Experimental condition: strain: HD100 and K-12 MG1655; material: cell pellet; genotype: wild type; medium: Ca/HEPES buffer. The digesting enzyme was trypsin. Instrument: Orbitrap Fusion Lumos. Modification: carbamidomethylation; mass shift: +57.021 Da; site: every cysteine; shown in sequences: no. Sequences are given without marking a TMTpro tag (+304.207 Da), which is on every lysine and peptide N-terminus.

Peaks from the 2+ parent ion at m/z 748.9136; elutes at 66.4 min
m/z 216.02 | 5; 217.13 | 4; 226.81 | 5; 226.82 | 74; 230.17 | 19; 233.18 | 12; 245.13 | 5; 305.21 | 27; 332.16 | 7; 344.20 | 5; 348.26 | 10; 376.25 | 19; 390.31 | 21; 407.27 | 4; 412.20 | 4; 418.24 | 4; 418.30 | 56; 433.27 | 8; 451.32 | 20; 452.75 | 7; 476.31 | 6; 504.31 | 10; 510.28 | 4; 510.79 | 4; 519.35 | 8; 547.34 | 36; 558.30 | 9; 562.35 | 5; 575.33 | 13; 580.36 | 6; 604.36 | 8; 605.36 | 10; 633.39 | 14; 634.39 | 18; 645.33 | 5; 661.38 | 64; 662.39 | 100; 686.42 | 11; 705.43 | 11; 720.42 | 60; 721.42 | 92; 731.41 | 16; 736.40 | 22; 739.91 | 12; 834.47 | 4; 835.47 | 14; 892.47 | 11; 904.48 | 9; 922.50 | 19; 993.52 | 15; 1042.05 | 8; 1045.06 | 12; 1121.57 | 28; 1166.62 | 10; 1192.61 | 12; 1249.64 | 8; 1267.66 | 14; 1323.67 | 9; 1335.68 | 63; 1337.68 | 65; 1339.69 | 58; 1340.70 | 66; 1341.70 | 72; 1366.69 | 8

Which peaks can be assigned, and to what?
whole tag	305.21
a1	348.26
b1	376.25
b2	433.27
a3	476.31
b3	504.31
y5-NH3	558.30
y5	575.33
b4	605.36
y6-NH3	645.33
b5	736.40
parent-H2O++	739.91
b6	835.47
y8	892.47
b7-H2O	904.48
b7	922.50
y9	993.52
y11	1121.57
b9	1166.62

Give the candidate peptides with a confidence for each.
AGATMVSPFVGR (very high)

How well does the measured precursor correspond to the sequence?
Theoretical m/z 748.9144; mass error -1.0 ppm.

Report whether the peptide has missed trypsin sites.
Missed sites: 0.